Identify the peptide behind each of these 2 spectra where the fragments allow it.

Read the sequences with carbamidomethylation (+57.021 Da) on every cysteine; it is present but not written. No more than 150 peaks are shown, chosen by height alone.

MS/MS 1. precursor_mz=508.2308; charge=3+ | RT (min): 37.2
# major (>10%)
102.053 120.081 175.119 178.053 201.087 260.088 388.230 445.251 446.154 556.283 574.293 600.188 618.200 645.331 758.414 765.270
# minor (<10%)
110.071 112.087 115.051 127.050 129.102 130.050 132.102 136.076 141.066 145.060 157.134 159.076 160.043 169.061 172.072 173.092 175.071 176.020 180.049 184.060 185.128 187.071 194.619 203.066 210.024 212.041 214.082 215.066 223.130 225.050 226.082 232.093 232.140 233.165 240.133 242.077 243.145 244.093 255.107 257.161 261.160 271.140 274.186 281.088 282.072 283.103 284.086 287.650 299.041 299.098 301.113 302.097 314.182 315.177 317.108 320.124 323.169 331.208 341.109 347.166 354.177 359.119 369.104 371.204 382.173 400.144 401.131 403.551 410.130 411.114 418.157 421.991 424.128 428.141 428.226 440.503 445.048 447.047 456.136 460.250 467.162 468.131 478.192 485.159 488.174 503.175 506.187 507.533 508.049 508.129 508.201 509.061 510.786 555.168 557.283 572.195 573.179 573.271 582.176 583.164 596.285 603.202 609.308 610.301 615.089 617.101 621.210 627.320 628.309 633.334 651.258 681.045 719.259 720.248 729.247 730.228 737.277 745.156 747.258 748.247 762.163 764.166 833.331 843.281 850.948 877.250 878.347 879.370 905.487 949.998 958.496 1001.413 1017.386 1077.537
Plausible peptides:
1) DSGEGDFLAEGGGVRG, probability 0.45
2) DSGEGDFLAGEGGVRG, probability 0.40
The order of two neighbouring residues is in doubt.
Explained peaks under the best match: 445.251 = y5, 120.081 = immonium F, 388.230 = y4, 260.088 = b3, 446.154 = b5, 359.119 = int. GEGD, 428.141 = b5-H2O, 242.077 = b3-H2O, 331.208 = y3, 175.071 = a2, 428.226 = y5-NH3, 232.093 = a3, 194.619 = y4++, 232.140 = y2, 244.093 = int. GEG, 371.204 = y4-NH3, 271.140 = int. GGGV, 320.124 = int. GDF, 223.130 = y5++, 1077.537 = y11, 314.182 = y3-NH3, 172.072 = int. GGG, 302.097 = int. EGD, 203.066 = b2, 418.157 = a5, 112.087 = immonium R-NH3, 226.082 = int. GEG-H2O, 284.086 = int. EGD-H2O, 301.113 = int. EGGG

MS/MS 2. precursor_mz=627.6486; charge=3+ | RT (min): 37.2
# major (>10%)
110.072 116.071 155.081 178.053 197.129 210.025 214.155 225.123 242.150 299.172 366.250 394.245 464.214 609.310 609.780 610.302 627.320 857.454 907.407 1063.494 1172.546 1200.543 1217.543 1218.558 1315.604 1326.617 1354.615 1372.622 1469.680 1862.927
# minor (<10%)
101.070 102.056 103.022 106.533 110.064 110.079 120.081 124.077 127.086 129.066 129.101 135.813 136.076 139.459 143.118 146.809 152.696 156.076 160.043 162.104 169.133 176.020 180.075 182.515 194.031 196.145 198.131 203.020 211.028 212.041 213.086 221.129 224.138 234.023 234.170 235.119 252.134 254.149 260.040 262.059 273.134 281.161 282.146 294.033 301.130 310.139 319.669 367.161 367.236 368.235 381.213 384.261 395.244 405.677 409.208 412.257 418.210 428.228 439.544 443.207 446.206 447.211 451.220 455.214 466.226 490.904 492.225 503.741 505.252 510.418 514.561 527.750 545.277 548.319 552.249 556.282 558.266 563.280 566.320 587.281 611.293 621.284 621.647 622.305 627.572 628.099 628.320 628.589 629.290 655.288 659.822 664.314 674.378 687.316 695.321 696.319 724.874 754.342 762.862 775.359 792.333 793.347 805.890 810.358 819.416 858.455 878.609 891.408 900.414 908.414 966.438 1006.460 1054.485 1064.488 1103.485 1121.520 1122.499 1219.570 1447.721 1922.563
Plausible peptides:
1) QLGLPGPPDVPDHAAYHP, probability 0.99
Explained peaks: 1469.680 = y14, 1315.604 = y12, 1354.615 = y13-H2O, 110.072 = immonium H, 907.407 = y8, 299.172 = b3, 242.150 = b2, 1218.558 = y11, 214.155 = a2, 1200.543 = y11-H2O, 1372.622 = y13, 116.071 = y1, 464.214 = int. PGPPD, 394.245 = b4-H2O, 155.081 = int. PG, 857.454 = b9-H2O, 197.129 = int. VP, 225.123 = b2-NH3, 609.780 = y11++, 281.161 = b3-H2O, 792.333 = y7-H2O, 695.321 = y6, 412.257 = b4, 224.138 = b2-H2O, 1447.721 = b15-H2O, 655.288 = int. PDHAAY, 235.119 = y2-H2O, 384.261 = a4, 503.741 = y9++, 310.139 = int. PPD, 282.146 = b3-NH3, 1006.460 = y9, 127.086 = int. PG-CO, 548.319 = b6-H2O, 1121.520 = y10, 1103.485 = y10-H2O, 558.266 = y5, 563.280 = int. PGPPDV, 810.358 = y7, 252.134 = int. PGP, 213.086 = int. PD, 301.130 = int. YH, 805.890 = b16-H2O++, 409.208 = int. PPDV, 367.161 = int. GPPD, 621.284 = int. PPDVPD, 101.070 = a1, 273.134 = int. YH-CO, 443.207 = int. HAAY, 552.249 = y10-H2O++, 696.319 = y6 M+1, 405.677 = y7++, 566.320 = b6, 621.647 = prec-H2O+++, 908.414 = y8 M+1, 136.076 = immonium Y, 169.133 = int. VP-CO, 724.874 = b15-NH3++, 1219.570 = y11 M+1, 858.455 = b9-H2O M+1, 198.131 = int. VP M+1

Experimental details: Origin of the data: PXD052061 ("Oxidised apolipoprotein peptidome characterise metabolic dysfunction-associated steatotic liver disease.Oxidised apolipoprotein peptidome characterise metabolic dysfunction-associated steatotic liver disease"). The sample is from Homo sapiens. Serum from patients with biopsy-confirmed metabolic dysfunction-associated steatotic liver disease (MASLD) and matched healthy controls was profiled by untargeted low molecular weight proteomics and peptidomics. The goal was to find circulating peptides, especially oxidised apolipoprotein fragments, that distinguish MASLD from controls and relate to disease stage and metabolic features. Serum extracted with two acetonitrile-based methods (low molecular weight proteomics with trypsin digestion; endogenous peptidomics); untargeted LC-MS/MS on Q Exactive, label free, analysed with PEAKS. Sample details: material: serum. The analysis was done without digesting the sample with a protease. Which instrument? Q Exactive.